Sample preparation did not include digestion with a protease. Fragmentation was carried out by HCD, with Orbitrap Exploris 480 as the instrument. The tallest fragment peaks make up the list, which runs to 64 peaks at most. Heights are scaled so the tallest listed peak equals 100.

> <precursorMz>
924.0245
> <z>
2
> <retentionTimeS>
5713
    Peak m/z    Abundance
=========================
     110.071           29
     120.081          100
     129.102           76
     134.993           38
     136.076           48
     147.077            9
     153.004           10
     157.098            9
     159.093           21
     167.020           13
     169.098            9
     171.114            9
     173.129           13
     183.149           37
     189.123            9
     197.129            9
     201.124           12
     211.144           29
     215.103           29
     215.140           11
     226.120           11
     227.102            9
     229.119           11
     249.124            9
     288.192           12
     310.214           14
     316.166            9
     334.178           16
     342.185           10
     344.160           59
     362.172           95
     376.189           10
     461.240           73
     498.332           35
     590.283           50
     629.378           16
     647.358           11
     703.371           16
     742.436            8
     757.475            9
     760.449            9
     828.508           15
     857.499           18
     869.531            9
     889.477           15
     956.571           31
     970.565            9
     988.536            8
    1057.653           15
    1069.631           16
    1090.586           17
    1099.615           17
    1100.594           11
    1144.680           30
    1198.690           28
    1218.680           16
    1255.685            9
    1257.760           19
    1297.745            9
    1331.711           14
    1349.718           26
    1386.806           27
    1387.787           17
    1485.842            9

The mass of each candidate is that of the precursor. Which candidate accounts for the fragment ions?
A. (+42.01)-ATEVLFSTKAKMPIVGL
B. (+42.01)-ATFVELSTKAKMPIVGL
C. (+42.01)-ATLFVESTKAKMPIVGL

Candidate B.

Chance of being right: 99%
What each peak is:
120.081  immonium F
129.102  int VG-CO
157.098  int VG
171.114  y(2)-H2O
173.129  int LS-CO
183.149  int PI-CO
189.123  y(2)
201.124  int LS
211.144  int PI
215.103  b(2)
229.119  int VE
249.124  int TF
288.192  y(3)
310.214  int PIV
334.178  a(3)
342.185  int MPI
344.160  b(3)-H2O
362.172  b(3)
376.189  int FVE
461.240  b(4)
498.332  y(5)
590.283  b(5)
629.378  y(6)
703.371  b(6)
757.475  y(7)
828.508  y(8)
1057.653  y(10)
1090.586  b(10)
1144.680  y(11)
1218.680  b(11)
1257.760  y(12)
1331.711  b(12)-H2O
1349.718  b(12)
1386.806  y(13)